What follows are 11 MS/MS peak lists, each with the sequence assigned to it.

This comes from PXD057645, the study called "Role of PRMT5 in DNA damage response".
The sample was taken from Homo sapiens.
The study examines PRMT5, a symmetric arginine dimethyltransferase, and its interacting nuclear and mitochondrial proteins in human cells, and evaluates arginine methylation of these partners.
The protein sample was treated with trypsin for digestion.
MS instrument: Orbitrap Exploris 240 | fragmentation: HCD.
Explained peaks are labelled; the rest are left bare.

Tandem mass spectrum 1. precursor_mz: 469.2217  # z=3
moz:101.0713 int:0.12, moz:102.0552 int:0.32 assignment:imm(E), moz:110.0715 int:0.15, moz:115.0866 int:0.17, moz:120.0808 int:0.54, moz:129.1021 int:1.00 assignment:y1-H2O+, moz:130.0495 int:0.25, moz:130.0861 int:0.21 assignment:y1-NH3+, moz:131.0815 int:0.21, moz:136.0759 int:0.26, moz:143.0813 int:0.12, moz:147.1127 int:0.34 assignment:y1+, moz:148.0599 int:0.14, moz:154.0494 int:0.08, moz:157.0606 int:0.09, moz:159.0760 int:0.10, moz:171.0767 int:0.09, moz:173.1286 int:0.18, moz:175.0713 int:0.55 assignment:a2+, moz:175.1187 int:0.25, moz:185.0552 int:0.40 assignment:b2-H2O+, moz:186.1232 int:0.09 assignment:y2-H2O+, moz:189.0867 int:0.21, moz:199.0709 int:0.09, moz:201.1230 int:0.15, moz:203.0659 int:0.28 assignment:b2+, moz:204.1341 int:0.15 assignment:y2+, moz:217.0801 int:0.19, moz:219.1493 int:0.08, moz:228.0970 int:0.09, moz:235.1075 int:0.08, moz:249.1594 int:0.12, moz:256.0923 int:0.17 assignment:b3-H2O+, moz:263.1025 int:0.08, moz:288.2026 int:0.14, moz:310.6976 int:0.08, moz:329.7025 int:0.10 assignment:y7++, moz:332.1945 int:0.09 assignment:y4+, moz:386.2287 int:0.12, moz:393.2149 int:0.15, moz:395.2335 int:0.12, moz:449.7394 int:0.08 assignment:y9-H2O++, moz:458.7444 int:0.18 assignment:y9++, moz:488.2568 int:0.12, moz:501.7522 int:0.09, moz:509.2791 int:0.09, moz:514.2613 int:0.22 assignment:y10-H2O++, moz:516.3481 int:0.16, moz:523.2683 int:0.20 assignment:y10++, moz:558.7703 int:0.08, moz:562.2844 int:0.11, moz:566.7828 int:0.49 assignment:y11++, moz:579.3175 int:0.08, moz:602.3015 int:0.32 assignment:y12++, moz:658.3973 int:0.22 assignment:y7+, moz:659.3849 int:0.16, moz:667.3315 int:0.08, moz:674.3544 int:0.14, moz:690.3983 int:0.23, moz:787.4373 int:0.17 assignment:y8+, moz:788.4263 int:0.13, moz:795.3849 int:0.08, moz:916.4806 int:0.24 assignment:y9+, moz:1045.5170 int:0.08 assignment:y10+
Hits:
* DSASEEEARVGAGK	firm
Precursor mass error: -3.4 ppm
Share of listed intensity explained: 50%

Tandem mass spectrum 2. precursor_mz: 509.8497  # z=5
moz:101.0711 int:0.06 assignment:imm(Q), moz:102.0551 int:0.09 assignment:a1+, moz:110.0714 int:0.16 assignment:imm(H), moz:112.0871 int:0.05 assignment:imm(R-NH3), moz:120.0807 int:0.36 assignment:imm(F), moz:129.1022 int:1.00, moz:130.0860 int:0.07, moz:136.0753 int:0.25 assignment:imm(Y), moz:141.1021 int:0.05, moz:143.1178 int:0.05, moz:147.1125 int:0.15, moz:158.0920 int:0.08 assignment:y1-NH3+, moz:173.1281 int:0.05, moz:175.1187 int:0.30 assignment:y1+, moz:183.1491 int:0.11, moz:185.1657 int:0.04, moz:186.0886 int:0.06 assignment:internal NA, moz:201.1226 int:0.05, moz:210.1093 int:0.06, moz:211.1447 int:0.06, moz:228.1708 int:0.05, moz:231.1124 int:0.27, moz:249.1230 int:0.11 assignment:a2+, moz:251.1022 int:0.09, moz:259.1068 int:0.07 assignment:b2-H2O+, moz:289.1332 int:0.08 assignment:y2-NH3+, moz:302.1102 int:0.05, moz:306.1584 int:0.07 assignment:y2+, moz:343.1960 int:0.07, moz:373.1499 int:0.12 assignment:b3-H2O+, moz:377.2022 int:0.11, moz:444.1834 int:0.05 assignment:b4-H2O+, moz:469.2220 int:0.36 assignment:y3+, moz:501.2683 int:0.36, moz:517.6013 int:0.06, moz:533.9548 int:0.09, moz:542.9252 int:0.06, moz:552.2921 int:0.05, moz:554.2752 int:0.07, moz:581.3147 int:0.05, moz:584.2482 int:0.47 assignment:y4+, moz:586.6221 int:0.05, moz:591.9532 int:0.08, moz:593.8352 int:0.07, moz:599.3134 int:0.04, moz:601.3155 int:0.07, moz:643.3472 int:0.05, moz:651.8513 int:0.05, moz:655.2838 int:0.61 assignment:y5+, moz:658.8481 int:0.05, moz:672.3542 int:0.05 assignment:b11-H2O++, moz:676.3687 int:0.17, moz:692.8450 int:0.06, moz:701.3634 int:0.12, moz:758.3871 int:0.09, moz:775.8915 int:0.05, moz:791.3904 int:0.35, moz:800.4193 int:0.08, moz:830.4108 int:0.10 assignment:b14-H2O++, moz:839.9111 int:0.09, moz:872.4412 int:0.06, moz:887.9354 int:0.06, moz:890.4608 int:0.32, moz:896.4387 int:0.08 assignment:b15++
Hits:
* EFNAEVHRKHIMGQNVADYMR	good
Precursor mass error: +0.3 ppm
Share of listed intensity explained: 42%

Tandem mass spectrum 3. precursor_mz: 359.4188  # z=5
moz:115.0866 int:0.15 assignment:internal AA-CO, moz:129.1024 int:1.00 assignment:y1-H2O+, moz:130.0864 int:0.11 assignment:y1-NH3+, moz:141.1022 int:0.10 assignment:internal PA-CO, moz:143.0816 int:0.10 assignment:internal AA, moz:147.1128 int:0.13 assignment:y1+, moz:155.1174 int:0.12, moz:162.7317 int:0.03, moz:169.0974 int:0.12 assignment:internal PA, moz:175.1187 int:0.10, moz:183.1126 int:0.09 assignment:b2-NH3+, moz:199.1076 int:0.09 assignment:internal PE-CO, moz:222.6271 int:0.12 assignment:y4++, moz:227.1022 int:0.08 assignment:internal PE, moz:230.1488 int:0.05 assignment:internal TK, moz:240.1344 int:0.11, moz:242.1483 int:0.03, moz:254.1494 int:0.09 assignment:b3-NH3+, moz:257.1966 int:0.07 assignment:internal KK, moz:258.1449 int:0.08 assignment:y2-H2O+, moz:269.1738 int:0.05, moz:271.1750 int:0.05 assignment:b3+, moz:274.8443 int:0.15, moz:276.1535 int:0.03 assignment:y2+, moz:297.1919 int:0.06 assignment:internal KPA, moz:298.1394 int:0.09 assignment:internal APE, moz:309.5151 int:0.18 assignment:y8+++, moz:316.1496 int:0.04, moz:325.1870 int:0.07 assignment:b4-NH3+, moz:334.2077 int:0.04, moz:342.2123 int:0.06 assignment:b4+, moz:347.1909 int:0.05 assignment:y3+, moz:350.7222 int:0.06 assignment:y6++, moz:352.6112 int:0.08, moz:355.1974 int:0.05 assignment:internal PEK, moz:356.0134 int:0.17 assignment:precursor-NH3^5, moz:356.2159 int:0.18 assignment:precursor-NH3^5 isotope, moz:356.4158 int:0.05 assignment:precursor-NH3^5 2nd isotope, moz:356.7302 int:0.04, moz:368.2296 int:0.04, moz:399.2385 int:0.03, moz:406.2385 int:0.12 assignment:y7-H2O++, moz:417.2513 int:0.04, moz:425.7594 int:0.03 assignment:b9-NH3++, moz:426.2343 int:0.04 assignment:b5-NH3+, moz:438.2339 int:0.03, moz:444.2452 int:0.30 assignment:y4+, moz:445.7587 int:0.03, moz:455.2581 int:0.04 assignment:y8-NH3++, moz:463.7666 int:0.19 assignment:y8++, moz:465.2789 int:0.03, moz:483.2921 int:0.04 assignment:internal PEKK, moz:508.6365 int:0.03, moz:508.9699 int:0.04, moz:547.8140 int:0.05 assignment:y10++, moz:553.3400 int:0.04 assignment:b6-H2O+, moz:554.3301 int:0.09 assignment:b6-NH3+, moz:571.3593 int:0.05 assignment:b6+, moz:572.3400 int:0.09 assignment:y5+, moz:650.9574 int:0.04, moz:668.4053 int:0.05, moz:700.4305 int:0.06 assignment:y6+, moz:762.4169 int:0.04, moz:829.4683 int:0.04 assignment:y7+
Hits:
* KAAATKKPAPEKKPAEK	firm
Precursor mass error: +0.3 ppm
Share of listed intensity explained: 79%

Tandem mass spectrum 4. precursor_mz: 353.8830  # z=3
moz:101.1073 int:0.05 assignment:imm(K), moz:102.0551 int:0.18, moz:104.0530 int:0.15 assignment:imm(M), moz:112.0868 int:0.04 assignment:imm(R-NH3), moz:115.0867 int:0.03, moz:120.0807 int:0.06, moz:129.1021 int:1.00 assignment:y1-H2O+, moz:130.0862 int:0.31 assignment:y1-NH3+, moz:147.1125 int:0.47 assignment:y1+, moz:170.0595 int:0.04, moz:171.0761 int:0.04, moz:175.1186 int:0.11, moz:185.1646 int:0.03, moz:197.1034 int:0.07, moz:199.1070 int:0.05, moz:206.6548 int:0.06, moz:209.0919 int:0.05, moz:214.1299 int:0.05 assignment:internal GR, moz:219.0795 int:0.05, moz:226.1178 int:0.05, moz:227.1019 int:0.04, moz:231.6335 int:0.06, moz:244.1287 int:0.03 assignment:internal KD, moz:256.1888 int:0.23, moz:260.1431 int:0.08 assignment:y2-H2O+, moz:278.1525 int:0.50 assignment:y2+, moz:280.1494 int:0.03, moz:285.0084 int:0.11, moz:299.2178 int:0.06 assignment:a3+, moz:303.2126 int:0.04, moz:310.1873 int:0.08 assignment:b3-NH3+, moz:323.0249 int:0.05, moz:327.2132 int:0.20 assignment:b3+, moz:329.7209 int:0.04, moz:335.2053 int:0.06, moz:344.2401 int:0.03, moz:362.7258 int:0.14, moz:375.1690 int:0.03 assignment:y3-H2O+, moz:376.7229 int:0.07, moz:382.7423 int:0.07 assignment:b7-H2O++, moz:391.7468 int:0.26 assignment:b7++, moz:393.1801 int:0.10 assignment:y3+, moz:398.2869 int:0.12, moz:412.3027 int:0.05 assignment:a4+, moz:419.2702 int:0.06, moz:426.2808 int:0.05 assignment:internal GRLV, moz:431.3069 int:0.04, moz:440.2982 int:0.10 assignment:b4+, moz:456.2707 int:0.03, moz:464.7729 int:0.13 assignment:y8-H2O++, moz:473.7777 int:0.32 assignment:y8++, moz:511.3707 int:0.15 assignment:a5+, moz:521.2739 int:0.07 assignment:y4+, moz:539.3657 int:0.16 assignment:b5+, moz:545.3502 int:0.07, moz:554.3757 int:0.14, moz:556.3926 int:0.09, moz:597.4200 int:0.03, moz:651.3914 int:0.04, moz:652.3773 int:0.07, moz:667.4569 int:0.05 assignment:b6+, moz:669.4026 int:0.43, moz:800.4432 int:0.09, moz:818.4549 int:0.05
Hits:
* LGRLVKDMK	firm
Precursor mass error: +0.1 ppm
Share of listed intensity explained: 60%

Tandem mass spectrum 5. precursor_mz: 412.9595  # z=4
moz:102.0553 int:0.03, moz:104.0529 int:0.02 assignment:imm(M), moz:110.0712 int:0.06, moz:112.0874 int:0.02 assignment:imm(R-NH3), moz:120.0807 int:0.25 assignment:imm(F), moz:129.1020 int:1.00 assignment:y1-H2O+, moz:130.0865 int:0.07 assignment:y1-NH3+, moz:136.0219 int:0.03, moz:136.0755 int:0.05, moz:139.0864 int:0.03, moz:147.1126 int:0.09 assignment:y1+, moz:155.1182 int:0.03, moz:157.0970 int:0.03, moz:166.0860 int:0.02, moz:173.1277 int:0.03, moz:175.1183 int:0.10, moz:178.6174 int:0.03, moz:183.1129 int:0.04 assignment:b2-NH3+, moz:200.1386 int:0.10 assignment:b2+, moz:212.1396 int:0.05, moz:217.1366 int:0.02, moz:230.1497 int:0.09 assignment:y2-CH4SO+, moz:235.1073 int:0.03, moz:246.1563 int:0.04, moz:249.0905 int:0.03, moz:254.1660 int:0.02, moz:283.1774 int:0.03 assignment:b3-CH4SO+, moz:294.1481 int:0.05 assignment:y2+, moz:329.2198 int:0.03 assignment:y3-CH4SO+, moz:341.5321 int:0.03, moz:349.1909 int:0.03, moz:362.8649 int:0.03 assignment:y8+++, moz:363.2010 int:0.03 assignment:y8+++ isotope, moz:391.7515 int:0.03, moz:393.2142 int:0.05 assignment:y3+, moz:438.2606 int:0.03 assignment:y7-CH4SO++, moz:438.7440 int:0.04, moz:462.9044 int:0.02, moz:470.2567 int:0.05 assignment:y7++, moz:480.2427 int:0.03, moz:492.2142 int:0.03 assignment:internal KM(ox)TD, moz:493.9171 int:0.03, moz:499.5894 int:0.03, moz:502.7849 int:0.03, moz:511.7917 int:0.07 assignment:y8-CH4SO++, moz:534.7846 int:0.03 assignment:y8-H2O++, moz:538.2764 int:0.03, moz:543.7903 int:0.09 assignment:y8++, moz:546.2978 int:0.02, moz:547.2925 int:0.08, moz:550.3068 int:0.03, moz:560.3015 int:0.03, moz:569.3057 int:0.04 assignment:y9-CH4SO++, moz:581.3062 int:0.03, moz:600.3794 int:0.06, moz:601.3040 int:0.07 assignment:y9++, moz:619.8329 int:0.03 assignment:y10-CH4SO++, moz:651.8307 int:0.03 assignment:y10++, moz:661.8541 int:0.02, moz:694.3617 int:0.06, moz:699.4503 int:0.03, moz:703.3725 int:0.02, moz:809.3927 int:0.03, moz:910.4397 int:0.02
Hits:
* AKM(ox)TDFDRFKVM(ox)K	firm
Precursor mass error: -1.4 ppm
Share of listed intensity explained: 63%

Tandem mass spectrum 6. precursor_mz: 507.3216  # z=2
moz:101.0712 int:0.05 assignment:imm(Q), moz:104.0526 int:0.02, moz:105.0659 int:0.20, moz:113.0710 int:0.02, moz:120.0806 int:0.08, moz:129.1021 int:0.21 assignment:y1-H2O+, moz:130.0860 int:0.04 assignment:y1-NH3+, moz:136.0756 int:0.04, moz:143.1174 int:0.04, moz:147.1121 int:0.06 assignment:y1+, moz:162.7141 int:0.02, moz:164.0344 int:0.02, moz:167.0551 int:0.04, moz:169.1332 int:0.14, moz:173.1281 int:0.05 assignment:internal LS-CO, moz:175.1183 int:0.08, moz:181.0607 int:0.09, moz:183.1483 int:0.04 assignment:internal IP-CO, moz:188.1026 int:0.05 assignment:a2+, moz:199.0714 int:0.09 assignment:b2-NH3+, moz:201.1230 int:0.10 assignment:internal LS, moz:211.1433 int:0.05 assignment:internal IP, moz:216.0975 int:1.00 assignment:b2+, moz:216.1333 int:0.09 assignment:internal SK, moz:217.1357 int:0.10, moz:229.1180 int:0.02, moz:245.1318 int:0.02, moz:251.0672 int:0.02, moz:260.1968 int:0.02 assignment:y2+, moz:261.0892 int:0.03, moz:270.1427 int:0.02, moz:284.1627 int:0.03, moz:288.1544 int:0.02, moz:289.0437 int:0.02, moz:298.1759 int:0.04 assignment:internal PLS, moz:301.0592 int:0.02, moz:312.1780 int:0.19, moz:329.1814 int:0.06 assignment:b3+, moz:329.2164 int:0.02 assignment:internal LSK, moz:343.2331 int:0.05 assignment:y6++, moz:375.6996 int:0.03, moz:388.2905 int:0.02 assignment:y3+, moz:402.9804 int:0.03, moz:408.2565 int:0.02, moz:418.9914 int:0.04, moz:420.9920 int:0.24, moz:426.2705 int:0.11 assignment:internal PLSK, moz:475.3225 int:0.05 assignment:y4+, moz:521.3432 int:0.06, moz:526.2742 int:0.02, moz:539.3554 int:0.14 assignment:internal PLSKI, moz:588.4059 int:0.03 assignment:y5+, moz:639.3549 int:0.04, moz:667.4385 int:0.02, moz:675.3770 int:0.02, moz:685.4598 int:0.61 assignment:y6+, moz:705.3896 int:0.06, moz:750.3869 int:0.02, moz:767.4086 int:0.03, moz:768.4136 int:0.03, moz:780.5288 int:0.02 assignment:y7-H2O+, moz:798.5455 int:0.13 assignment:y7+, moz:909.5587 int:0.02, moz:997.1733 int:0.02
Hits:
* SQIPLSKIK	firm
Precursor mass error: +0.6 ppm
Share of listed intensity explained: 61%

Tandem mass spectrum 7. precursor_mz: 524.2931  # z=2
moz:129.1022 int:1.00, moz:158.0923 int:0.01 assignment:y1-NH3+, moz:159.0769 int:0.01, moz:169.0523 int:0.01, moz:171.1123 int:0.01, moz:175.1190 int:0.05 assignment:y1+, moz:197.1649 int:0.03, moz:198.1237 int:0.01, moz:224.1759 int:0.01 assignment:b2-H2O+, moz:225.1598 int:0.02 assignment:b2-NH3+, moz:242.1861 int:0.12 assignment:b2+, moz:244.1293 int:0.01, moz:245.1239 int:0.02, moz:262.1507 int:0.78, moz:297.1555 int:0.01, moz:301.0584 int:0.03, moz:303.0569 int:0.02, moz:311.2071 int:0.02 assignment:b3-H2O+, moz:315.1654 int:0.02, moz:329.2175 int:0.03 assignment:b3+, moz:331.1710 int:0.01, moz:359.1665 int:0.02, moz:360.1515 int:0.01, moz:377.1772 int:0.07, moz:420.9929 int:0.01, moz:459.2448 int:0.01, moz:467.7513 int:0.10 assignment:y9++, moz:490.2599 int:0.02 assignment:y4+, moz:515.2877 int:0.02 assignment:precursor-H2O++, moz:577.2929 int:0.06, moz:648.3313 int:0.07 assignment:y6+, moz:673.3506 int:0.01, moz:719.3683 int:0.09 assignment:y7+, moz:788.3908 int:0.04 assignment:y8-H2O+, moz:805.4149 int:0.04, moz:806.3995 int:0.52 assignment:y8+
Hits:
* LKSATGSEVR	firm
Precursor mass error: -0.4 ppm
Share of listed intensity explained: 34%

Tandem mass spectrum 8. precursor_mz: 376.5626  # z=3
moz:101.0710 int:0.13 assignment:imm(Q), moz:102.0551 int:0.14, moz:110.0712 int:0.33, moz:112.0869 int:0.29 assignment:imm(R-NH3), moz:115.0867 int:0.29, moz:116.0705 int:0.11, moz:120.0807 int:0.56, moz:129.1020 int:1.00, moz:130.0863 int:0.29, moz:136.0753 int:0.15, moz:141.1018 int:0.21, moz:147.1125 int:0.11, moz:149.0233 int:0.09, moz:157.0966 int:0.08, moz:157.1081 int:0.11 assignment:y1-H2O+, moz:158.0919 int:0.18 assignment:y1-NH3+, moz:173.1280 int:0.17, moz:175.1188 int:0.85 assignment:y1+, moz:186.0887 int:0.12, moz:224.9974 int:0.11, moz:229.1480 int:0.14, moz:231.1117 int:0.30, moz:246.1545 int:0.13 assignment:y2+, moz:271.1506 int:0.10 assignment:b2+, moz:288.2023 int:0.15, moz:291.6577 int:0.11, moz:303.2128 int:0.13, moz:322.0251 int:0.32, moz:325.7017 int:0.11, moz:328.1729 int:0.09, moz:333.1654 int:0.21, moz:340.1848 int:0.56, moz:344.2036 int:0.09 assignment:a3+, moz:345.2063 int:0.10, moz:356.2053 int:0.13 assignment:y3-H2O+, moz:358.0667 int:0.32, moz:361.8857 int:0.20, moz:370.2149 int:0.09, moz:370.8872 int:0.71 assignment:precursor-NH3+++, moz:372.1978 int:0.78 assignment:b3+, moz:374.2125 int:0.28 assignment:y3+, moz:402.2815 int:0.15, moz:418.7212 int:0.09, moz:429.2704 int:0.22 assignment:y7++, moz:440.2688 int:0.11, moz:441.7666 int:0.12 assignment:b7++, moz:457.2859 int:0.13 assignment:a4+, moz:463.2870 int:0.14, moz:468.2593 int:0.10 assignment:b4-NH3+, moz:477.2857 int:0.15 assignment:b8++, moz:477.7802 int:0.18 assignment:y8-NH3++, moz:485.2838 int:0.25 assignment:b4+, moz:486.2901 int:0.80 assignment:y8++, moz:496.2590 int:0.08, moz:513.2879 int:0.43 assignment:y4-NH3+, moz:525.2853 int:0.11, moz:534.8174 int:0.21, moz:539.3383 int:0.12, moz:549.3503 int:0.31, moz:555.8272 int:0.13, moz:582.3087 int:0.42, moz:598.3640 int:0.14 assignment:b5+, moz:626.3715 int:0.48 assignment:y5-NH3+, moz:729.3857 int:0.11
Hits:
* RNTILRQAR	firm
Precursor mass error: -2.1 ppm
Share of listed intensity explained: 44%

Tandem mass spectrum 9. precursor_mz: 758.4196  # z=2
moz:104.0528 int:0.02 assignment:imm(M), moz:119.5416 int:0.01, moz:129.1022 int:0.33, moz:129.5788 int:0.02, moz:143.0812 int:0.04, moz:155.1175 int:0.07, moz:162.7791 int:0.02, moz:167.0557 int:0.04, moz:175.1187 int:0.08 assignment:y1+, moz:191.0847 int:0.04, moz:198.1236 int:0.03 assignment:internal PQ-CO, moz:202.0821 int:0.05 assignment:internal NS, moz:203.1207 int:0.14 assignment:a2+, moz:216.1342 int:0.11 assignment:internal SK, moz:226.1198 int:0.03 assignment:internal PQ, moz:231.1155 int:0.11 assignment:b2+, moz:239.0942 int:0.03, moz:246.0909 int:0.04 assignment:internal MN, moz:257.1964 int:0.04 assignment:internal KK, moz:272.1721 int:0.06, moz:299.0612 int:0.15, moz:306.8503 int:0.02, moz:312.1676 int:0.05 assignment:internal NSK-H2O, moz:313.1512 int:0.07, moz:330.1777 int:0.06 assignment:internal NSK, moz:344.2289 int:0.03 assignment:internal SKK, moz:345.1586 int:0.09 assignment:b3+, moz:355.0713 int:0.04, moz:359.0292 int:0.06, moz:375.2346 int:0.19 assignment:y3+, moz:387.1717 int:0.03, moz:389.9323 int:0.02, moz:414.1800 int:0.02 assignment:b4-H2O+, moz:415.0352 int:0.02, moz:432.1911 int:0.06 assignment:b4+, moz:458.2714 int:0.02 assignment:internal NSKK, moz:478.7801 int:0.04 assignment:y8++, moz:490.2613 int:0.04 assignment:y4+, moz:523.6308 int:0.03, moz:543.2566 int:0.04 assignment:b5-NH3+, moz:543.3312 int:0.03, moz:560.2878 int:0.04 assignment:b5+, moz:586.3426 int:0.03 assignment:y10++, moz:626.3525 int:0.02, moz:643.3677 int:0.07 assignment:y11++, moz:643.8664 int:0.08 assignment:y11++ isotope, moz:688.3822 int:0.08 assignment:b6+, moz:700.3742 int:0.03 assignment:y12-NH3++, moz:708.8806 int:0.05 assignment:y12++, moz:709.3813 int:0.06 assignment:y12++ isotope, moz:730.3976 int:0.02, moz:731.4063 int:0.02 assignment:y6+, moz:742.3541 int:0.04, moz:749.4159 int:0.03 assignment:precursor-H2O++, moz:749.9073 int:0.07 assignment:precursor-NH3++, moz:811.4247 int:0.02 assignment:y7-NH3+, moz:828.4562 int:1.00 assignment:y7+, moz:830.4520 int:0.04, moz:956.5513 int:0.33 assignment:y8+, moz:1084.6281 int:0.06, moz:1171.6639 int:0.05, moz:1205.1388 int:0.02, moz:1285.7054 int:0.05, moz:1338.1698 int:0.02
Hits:
* VMNSKKPQLDVTR	firm
Precursor mass error: +0.5 ppm
Share of listed intensity explained: 69%

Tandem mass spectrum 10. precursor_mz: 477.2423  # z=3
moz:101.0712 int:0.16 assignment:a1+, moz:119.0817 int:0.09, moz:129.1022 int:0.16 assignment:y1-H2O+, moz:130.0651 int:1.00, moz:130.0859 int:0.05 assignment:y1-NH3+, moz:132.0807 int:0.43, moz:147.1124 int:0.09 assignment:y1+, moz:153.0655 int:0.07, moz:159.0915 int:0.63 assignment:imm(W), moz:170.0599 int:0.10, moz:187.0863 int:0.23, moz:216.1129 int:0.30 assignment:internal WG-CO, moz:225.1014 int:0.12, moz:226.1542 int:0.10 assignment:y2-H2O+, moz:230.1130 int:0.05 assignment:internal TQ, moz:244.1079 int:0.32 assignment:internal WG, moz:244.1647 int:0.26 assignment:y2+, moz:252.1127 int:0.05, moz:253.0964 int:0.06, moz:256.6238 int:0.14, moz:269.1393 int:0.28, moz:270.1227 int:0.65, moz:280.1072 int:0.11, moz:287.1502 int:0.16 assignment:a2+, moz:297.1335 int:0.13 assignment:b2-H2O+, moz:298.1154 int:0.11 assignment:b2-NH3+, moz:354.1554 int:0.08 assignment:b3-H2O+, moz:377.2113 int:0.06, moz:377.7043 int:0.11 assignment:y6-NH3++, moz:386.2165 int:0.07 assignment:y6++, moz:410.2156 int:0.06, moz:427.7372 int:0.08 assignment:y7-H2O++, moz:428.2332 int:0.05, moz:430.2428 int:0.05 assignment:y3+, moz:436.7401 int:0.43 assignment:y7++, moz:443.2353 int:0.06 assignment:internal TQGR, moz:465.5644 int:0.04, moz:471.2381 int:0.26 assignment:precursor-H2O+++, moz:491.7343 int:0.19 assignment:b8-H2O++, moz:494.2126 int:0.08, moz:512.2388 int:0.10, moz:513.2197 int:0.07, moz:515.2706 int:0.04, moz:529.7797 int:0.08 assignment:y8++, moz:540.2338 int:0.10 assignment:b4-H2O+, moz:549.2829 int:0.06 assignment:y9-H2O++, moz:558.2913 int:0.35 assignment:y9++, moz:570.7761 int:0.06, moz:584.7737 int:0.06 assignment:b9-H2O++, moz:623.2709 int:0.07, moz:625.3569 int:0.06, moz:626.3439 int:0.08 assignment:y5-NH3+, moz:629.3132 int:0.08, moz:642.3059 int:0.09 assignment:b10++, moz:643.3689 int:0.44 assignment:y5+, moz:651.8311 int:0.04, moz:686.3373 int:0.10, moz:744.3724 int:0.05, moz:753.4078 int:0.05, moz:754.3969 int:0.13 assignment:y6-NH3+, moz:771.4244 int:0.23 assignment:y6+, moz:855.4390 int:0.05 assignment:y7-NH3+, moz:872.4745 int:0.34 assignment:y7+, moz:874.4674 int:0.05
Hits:
* QWGWTQGRWPK	firm
Precursor mass error: -0.0 ppm
Share of listed intensity explained: 57%

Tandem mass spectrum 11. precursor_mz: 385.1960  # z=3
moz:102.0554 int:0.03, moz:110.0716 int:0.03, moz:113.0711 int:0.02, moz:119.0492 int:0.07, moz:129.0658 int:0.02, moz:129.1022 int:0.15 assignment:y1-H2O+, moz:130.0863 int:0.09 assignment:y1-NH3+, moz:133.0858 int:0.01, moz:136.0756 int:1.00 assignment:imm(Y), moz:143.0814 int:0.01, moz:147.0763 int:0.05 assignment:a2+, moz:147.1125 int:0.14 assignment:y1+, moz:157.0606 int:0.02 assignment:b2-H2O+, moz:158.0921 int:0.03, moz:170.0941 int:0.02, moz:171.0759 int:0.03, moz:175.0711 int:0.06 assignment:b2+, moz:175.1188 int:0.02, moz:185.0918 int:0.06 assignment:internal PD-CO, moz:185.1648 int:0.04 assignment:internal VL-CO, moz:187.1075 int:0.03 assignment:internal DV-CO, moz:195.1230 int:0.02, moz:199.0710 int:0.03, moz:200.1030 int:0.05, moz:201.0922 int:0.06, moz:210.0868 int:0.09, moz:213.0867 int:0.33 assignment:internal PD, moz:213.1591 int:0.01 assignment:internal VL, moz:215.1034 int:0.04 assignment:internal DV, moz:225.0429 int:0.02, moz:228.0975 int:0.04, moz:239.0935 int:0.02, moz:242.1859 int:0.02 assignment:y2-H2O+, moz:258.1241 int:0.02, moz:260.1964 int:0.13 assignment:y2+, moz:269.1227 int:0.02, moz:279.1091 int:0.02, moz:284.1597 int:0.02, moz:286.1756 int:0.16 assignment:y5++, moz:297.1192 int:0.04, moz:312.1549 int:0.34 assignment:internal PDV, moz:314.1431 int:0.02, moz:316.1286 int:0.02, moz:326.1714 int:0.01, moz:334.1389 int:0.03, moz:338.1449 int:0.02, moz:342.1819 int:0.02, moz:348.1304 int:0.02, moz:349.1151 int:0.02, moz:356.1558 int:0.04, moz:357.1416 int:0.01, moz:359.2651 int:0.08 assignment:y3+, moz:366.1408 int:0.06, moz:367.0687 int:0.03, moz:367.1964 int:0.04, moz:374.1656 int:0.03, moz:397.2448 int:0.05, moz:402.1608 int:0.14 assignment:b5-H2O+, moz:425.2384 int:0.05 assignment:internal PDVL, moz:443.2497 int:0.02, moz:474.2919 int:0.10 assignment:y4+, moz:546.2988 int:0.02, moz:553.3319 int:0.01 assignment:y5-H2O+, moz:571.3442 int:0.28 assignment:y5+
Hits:
* SSGTSYPDVLK	firm
Precursor mass error: -0.1 ppm
Share of listed intensity explained: 73%